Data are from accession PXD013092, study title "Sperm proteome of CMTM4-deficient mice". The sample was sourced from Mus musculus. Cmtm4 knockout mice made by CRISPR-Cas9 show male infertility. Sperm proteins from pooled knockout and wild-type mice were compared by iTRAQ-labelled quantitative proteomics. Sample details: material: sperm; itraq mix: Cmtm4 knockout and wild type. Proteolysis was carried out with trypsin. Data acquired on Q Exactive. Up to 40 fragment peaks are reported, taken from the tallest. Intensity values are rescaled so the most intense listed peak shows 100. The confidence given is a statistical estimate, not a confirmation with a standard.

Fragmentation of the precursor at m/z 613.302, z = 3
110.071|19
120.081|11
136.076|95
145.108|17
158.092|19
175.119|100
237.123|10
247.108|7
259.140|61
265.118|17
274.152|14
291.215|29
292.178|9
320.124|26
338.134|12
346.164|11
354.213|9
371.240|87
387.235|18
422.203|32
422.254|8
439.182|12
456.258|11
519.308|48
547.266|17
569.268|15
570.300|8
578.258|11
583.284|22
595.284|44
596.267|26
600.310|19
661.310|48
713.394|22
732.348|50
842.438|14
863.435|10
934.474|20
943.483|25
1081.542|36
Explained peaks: 175.12 y1 +R, 371.24 y3 +PV, 600.31 y5 +ND, 713.39 y6 +L, 842.44 y7 +E, 943.48 y8 +T, 274.15 b1 +(+144.10)-E, 387.24 b2 +I, 547.27 b3 +C(+57.02), 661.31 b4 +N, 732.35 b5 +A, 158.09 y1-NH3, 354.21 y3-NH3, 583.28 y5-NH3, 237.12 int. YT-CO, 247.11 int. YT-H2O, 265.12 int. YT, 136.08 immonium Y, 145.11 cleaved tag
Putative peptide: (+144.10)-EIC(+57.02)NAYTELNDPVR
Probability: 0.99
PTMs: an iTRAQ 4-plex tag on the N-terminus and carbamidomethylation on C3
Molecular formula: C75[13C]3H124N21[15N]O27S
Calculated monoisotopic mass: 1836.8798 Da
Backbone bonds with an ion: 11 of 13
Residues whose order the peaks leave open: N10-D11, P12-V13